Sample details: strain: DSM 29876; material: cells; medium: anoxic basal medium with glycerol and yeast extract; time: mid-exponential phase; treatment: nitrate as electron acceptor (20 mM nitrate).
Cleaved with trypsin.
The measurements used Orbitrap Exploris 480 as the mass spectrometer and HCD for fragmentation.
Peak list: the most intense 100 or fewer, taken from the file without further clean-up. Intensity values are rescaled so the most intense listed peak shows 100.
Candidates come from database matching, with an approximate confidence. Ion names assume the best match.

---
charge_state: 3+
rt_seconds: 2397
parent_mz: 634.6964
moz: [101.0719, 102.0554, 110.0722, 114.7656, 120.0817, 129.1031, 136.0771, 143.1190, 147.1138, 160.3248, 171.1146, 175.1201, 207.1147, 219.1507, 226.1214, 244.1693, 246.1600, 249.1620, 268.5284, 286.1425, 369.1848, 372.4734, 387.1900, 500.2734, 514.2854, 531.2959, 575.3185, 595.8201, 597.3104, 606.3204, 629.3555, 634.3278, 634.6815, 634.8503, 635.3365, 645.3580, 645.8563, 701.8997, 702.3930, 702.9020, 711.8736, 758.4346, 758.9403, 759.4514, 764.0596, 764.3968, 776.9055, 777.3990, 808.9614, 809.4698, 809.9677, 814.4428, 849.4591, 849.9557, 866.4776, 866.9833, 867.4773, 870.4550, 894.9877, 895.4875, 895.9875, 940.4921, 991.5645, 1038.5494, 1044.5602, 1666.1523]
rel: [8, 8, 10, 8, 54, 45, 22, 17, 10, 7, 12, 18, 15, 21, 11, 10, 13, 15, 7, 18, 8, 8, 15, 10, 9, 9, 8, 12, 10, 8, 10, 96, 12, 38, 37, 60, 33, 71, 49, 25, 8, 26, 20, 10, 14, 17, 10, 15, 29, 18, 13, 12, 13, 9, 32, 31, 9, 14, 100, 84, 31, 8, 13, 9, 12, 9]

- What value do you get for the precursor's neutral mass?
  Evaluating 3 × (m/z − 1.00728) gives 1901.067 Da.

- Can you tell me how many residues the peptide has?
  It has 17 residues.

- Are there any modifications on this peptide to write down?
  No, none.

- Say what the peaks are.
  175.12 -> y1, 246.16 -> y2, 531.30 -> y9++, 595.82 -> y10++, 645.36 -> y11++, 701.90 -> y12++, 758.43 -> y13++, 808.96 -> y14++, 866.48 -> y15++, 894.99 -> y16++, 171.11 -> b2, 286.14 -> b3, 387.19 -> b4, 500.27 -> b5, 1044.56 -> y9-NH3, 369.18 -> b4-H2O, 143.12 -> a2, 102.06 -> immonium E, 120.08 -> immonium F, 645.86 -> y11++ M+1, 758.94 -> y13++ M+1, 809.47 -> y14++ M+1, 809.97 -> y14++ M+2, 866.98 -> y15++ M+1, 867.48 -> y15++ M+2, 895.49 -> y16++ M+1, 895.99 -> y16++ M+2

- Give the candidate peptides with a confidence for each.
  IGDTLLVEFGNRVLEAR 90%

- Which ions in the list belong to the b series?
  b2, b3, b4 and b5.

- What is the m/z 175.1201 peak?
  Peak m/z 175.1201 -> y1: the last residue (R), charge 1+.

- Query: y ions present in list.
  y1, y2, y9, y10, y11, y12, y13, y14, y15 and y16.

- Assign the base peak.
  For m/z 894.9877, the assignment is y16++: the last 16 residues (GDTLLVEFGNRVLEAR), charge 2+.